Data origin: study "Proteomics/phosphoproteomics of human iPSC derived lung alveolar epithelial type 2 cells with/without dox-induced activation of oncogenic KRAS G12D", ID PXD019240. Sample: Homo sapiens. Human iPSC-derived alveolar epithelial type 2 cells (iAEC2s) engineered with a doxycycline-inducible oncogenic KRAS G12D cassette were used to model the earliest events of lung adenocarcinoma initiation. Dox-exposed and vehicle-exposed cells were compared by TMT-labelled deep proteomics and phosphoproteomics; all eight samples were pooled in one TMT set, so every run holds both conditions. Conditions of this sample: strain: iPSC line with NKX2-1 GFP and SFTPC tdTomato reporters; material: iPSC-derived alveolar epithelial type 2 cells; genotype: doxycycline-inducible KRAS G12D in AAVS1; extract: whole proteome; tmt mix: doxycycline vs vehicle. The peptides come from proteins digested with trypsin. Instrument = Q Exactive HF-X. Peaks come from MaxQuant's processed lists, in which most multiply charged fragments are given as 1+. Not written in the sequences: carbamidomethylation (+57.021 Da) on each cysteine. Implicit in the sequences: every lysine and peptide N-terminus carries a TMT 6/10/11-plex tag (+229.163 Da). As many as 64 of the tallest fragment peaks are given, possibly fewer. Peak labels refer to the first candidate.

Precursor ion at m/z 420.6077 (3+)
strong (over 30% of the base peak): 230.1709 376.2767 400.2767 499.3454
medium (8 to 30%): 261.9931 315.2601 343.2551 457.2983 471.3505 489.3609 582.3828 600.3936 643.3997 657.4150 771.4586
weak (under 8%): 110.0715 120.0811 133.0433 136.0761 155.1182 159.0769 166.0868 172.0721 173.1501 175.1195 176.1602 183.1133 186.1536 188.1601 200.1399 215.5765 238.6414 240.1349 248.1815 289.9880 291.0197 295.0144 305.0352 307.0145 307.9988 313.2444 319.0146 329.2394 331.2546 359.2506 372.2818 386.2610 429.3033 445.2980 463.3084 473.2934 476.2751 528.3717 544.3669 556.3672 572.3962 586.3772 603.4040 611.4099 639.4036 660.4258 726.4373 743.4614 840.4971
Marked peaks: y1 +K = 376.2767, y2 +I = 489.3609, y3 +N = 603.4040, y4 +G = 660.4258, b1 +L = 343.2551, b2 +G = 400.2767, b3 +V = 499.3454, b4 +T = 600.3936, b5 +G = 657.4150, b6 +N = 771.4586, y1-NH3 = 359.2506, y3-NH3 = 586.3772, y4-NH3 = 643.3997, y5-H2O = 743.4614, b4-H2O = 582.3828, b5-H2O = 639.4036, a1 = 315.2601, a2 = 372.2818, a3 = 471.3505, a4 = 572.3962, internal TG = 159.0769, internal GN = 172.0721, intact tag = 230.1709
Call: LGVTGNIK
P(correct): 0.99
Precursor error: -0.2 ppm
Bond coverage: 7 of 7
Order taken from the database: none